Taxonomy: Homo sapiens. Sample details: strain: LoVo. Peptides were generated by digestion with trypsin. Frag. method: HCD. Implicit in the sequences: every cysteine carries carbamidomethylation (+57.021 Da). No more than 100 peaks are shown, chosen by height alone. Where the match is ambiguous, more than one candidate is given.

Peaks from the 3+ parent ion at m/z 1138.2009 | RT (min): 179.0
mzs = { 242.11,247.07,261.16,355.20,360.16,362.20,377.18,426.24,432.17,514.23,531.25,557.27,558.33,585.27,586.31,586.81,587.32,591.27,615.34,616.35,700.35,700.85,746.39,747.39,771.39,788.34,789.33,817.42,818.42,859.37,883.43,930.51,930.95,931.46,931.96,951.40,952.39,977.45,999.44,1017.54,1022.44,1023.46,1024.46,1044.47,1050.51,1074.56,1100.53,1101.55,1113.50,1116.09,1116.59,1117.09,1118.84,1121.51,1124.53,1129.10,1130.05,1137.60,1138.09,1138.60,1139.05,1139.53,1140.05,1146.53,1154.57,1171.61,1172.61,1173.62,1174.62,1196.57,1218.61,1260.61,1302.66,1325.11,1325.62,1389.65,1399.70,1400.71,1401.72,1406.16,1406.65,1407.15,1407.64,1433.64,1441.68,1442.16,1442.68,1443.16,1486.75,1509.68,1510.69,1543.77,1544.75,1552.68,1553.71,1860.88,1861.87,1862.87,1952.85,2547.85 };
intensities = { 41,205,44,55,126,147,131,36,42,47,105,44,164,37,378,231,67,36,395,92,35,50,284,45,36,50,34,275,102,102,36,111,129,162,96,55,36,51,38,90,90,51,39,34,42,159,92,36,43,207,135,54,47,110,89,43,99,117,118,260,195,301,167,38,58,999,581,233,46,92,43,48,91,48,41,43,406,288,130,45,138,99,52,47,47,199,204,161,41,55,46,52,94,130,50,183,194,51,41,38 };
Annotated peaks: 261.16 is y2 +NK | 362.20 is y3 +T | 558.33 is y5 +PV | 615.34 is y6 +G | 746.39 is y7 +M | 817.42 is y8 +A | 930.51 is y9 +L | 1017.54 is y10 +S | 1074.56 is y11 +G | 1171.61 is y12 +P | 586.31 is y12++ | 1302.66 is y13 +M | 1399.70 is y14 +P | 700.35 is y14++ | 1486.75 is y15 +S | 1543.77 is y16 +G | 1860.88 is y19 +PGY | 930.95 is y19++ | 1146.53 is y22++ +MHY | 1406.16 is y26++ | 1441.68 is y27++ +A | 247.07 is b2 +MD | 360.16 is b3 +L | 531.25 is b4 +K(carb) | 1121.51 is b9 | 1389.65 is b11 +MH | 1552.68 is b12 +Y | 1154.57 is y12-NH3 | 514.23 is b4-NH3 | 585.27 is b5-NH3 | 1325.11 is b24-H2O++ | 242.11 is GSP internal | 355.20 is PGSL internal | 426.24 is PGSLA internal | 432.17 is MHY internal | 557.27 is PGSLAM internal | 586.81 is y12++ M+1 | 587.32 is y12++ M+2 | 616.35 is y6 M+1 | 700.85 is y14++ M+1 | 747.39 is y7 M+1 | 818.42 is y8 M+1 | 1172.61 is y12 M+1 | 1173.62 is y12 M+2 | 1174.62 is y12 M+3 | 1325.62 is b24-H2O++ M+1 | 1400.71 is y14 M+1 | 1401.72 is y14 M+2 | 1861.87 is y19 M+1 | 1862.87 is y19 M+2
Match: MDLK(carb)AYEQVMHYPGYGSPMPGSLAMGPVTNK (secure)
Molecular formula: C150H230N38O45S4
Monoisotopic mass: 3411.5760 Da
Precursor error: +1.4 ppm
From protein: Hepatocyte nuclear factor 3-beta (FOXA2, Q9Y261)
Measured neutral mass: 3411.581 Da